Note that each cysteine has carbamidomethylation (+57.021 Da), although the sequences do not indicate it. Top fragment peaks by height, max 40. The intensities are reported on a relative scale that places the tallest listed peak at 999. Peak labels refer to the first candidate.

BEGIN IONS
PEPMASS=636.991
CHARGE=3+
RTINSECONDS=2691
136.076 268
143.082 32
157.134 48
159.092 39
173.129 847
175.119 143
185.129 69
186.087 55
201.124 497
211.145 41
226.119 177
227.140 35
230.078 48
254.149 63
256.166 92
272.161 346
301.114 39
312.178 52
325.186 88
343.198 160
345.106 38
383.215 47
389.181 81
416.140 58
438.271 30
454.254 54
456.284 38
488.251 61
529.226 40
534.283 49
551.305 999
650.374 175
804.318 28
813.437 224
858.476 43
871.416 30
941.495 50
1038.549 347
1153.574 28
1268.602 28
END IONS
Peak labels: 175.119 y1 +R, 312.178 y2 +H, 383.215 y3 +A, 454.254 y4 +A, 551.305 y5 +P, 650.374 y6 +V, 813.437 y7 +Y, 941.495 y8 +Q, 1038.549 y9 +P, 1153.574 y10 +D, 1268.602 y11 +D, 201.124 b2 +SL, 272.161 b3 +A, 343.198 b4 +A, 456.284 b5 +L, 871.416 b9, 534.283 y5-17, 254.149 b3-18, 325.186 b4-18, 438.271 b5-18, 173.129 a2, 143.082 int(AA), 157.134 int(LA-28), 185.129 int(LA), 186.087 int(AN), 226.119 int(PQ), 230.078 int(ND), 256.166 int(LAA), 301.114 int(AND), 345.106 int(NDD), 389.181 int(PQY), 416.140 int(ANDD), 488.251 int(PQYV), 136.076 immonium Y
Call: SLAALANDDPQYVPAAHR
Confidence: 99%
Modified residues: none | Formula: C83H129N25O27 | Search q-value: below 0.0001 | Precursor neutral mass: 1907.951 Da | Stretches of unproven order: S1-L2, A6-N7

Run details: In terms of species, the sample is from Microbacterium sp. Experimental condition: strain: HG3. Digestion protease: trypsin. What were the spectra measured on? Q Exactive HF.